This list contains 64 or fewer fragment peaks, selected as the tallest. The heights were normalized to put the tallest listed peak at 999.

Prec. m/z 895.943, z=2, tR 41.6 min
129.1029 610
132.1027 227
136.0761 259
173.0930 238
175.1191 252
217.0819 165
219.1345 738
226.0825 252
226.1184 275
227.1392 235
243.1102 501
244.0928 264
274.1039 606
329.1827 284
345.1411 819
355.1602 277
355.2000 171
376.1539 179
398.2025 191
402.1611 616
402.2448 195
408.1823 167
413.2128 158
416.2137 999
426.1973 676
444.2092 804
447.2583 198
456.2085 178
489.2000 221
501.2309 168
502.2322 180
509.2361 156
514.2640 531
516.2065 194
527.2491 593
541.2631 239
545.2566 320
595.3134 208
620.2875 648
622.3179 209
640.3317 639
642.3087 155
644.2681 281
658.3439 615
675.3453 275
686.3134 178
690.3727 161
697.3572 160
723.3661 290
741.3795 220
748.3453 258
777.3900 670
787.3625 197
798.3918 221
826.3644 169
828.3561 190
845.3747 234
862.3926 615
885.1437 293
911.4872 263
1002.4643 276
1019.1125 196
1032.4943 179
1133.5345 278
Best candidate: ATDGVTLTGINQTGDQSL (very high)
Mods: none; Elemental formula: C73H123N21O31; Monoisotopic mass: 1789.8694 Da; Intensity explained: 58%; Bonds covered: 11 of 17; Source protein: Protein kinase C and casein kinase substrate in neurons protein 2 (PACSIN2, Q9UNF0); Residues the ladder does not order: A1-T2, D3-G4, G9-I10, T13-Q16
Peak annotations: y1 at 132.10 | b2 at 173.09 | TD internal at 217.08 | y2 at 219.13 | NQ internal at 243.11 | DQ internal at 244.09 | TDG internal at 274.10 | y3-H2O at 329.18 | b4 at 345.14 | QTGD internal at 402.16 | GINQ internal at 413.21 | a5 at 416.21 | b5-H2O at 426.20 | b5 at 444.21 | y5-H2O at 501.23 | b6-H2O at 527.25 | b6 at 545.26 | y6 at 620.29 | b7-H2O at 640.33 | b7 at 658.34 | b8-H2O at 741.38 | y7 at 748.35 | b9-H2O at 798.39 | y8-NH3 at 845.37 | y8 at 862.39 | b10-H2O at 911.49 | y10 at 1032.49 | y11 at 1133.53

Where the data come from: Source organism: Homo sapiens. Spectra were acquired by HCD fragmentation.